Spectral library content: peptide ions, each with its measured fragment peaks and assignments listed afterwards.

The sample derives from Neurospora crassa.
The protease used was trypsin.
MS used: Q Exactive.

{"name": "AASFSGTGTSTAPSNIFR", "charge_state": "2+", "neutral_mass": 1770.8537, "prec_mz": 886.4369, "mz_array": [110.072, 115.087, 120.081, 129.103, 136.076, 143.082, 158.092, 159.077, 175.120, 185.093, 198.087, 207.113, 212.104, 213.160, 217.098, 230.114, 235.108, 245.129, 269.124, 281.126, 288.135, 299.136, 304.130, 305.161, 311.135, 314.150, 322.142, 322.187, 331.177, 349.188, 359.173, 368.156, 370.172, 375.167, 384.227, 386.168, 435.273, 444.187, 457.202, 462.233, 515.222, 549.309, 636.347, 716.372, 733.401, 761.339, 804.438, 822.519, 888.471, 905.483, 917.429, 992.519, 1030.526, 1093.564, 1094.552, 1132.563, 1150.589, 1251.634, 1290.636, 1291.643, 1308.646, 1377.652, 1395.696, 1396.674], "intensity_array": [75, 89, 455, 34, 89, 232, 29, 75, 215, 42, 30, 237, 246, 29, 33, 276, 148, 36, 34, 36, 76, 121, 75, 29, 29, 32, 42, 138, 93, 32, 32, 31, 38, 44, 30, 36, 44, 30, 30, 30, 36, 30, 35, 84, 999, 40, 344, 40, 31, 330, 75, 414, 29, 220, 101, 40, 430, 139, 32, 38, 233, 31, 194, 124], "ann": ["", "a2", "immonium F", "", "", "b2", "y1-NH3", "internal AS", "y1", "internal PS", "", "internal SF-CO", "b3-H2O", "", "internal SF-H2O", "b3", "internal SF", "", "", "internal PSN-H2O", "", "internal PSN", "internal SFS-H2O", "y2-NH3", "", "", "internal SFS", "y2", "", "", "b4-H2O", "", "internal APSN", "", "", "", "y3", "", "", "internal SNIF", "", "", "y5", "y6-NH3", "y6", "", "y7", "", "", "y8", "", "y9", "", "y10", "", "", "y11", "y12", "y13-H2O", "y13-NH3", "y13", "", "y14", ""]}
Chance of being right: 99%

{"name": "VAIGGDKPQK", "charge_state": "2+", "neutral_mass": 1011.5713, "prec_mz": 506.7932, "mz_array": [101.072, 102.056, 110.065, 110.072, 112.458, 115.087, 117.093, 121.444, 129.103, 130.087, 136.076, 139.953, 141.102, 143.118, 147.113, 155.081, 155.119, 156.078, 157.134, 164.119, 169.097, 171.113, 175.120, 183.113, 185.129, 186.124, 200.140, 209.092, 209.140, 226.120, 228.135, 234.099, 237.134, 244.130, 257.161, 258.147, 279.146, 283.141, 314.185, 337.188, 340.161, 343.163, 354.214, 365.199, 372.225, 382.177, 382.420, 400.198, 413.247, 421.742, 471.261, 482.309, 500.321, 583.282, 662.328, 672.364, 696.364, 729.391, 737.341, 776.820, 842.473, 900.339, 913.512, 967.469], "intensity_array": [43, 29, 47, 999, 30, 46, 29, 27, 619, 47, 63, 28, 36, 597, 58, 33, 35, 54, 292, 131, 46, 653, 223, 69, 56, 33, 50, 39, 352, 359, 62, 28, 161, 54, 35, 42, 31, 30, 30, 44, 50, 114, 110, 157, 689, 29, 35, 145, 32, 211, 39, 43, 249, 53, 264, 147, 34, 955, 32, 36, 263, 30, 62, 166], "ann": ["immonium Q", "", "", "", "", "", "", "", "y1-H2O", "y1-NH3", "", "", "", "a2", "y1", "", "", "", "internal AI-CO", "", "", "b2", "", "", "internal AI", "", "", "", "", "internal PQ", "internal IGG", "", "", "internal DK", "y2-H2O", "y2-NH3", "", "", "", "", "", "internal IGGD", "y3-H2O", "y7(2+)", "y3", "", "", "", "", "y8(2+)", "", "y4-H2O", "y4", "", "", "y6", "", "y7", "", "", "y8", "", "y9", ""]}
Chance of being right: 99%